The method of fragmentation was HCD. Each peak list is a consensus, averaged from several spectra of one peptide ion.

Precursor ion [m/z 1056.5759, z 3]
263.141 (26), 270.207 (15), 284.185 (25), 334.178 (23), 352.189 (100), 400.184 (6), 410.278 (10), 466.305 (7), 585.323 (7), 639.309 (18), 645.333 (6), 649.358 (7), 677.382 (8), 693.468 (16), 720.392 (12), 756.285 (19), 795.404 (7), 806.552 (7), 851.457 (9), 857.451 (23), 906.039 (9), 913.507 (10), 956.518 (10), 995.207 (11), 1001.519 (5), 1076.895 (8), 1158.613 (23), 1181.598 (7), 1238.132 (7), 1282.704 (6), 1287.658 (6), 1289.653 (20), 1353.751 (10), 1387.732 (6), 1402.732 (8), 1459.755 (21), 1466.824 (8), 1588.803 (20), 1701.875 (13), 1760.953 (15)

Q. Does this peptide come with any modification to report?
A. No, there is none to report.

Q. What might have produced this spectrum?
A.
* LAPLAKVINDNFGIIEGLMTTVHATTATQK [almost certain]

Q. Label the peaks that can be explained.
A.
ion	m/z
y7-NH3++	352.189
internal PLAK	410.278
b5	466.305
y12++	645.333
y6	649.358
b13++	677.382
b7	693.468
y7	720.392
b8	806.552
y16++	851.457
y8	857.451
y9	956.518
y28+++	995.207
y19-NH3++	1001.519
y11	1158.613
y22++	1181.598
y23++	1238.132
y24++	1287.658
y12	1289.653
b13	1353.751
y13	1402.732
y14	1459.755
b14	1466.824
y15	1588.803
y16	1701.875